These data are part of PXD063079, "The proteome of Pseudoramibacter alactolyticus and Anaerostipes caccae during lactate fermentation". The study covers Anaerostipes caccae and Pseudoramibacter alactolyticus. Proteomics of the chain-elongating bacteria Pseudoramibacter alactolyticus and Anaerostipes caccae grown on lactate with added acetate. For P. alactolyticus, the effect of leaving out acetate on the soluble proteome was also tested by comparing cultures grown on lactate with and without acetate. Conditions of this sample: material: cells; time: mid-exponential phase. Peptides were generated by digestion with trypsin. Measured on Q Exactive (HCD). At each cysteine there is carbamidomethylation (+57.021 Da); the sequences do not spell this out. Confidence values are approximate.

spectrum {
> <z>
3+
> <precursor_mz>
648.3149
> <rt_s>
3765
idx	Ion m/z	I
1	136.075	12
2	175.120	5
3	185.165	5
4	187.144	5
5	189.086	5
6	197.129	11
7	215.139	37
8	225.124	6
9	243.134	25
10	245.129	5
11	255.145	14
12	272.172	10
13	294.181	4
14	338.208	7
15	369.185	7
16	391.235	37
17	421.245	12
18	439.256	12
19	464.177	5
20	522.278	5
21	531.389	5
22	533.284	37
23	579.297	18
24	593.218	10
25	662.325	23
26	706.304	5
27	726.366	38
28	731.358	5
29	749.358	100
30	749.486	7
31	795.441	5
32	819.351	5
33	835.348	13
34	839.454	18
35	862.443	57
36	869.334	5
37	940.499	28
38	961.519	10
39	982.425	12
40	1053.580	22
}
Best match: YDGQEIEFVISEFNPR
ID confidence: secure, 99%
Also possible: none found
Molecular formula: C88H127N21O29 | Monoisotopic mass: 1941.9109 Da | Explained intensity: 49% | Cleavages seen: 11 of 15 | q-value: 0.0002 | Protein: 4-hydroxy-3-methylbut-2-enyl diphosphate reductase (ispH, B0MJ43) | Position in protein: 425-440 | Species: Anaerostipes caccae
Assignments:
175.120  y1 +R
272.172  y2 +P
533.284  y4 +FN
662.325  y5 +E
749.358  y6 +S
862.443  y7 +I
961.519  y8 +V
464.177  b4
593.218  b5 +E
706.304  b6 +I
835.348  b7 +E
982.425  b8 +F
255.145  y2-17
369.185  y3-17
136.075  imm(Y)
Probably co-isolated: ELLTLFGMPFK/2 at m/z 648.36, with b2 243.134, y2 294.181, y3 391.235, y4 522.278, y5 579.297, y6 726.366, y7 839.454, y8 940.499, y9 1053.580